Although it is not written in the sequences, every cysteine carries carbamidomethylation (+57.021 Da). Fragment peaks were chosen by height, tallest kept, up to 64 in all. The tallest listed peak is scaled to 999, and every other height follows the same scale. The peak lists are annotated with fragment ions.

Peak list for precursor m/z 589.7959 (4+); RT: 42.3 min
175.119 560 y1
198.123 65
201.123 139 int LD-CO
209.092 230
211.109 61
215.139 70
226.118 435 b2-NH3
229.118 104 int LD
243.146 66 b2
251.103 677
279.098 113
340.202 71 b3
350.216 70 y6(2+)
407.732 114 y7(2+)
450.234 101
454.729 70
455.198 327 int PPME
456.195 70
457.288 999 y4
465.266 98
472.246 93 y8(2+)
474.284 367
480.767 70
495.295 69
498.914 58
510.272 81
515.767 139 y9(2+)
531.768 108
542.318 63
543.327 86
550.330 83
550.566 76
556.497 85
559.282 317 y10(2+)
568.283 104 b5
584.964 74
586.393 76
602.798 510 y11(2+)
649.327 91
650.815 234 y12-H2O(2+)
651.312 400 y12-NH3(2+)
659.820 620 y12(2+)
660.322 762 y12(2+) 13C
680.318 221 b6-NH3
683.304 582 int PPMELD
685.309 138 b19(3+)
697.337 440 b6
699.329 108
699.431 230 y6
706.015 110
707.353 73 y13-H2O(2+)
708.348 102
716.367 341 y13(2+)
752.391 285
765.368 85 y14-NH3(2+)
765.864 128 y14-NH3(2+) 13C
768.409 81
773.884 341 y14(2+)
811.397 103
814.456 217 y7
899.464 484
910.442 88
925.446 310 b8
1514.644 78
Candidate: NKPPMELDLNSSSEDNKPGKR
How sure: near certain, 99%
Modifications: none | Elemental formula: C97H162N30O36S | Mass error: +2.4 ppm | Bonds covered: 16 of 20 | From protein: Zinc finger protein 608 (ZNF608, Q9ULD9) | Observed mass: 2355.154 Da | Order not shown by the fragments: N1-K2, P4-M5, N16-K17, P18-G19

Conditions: Sample source (organism): Homo sapiens. Recorded for this sample: strain: COLO320. Protease used: trypsin. Fragmentation was carried out by HCD.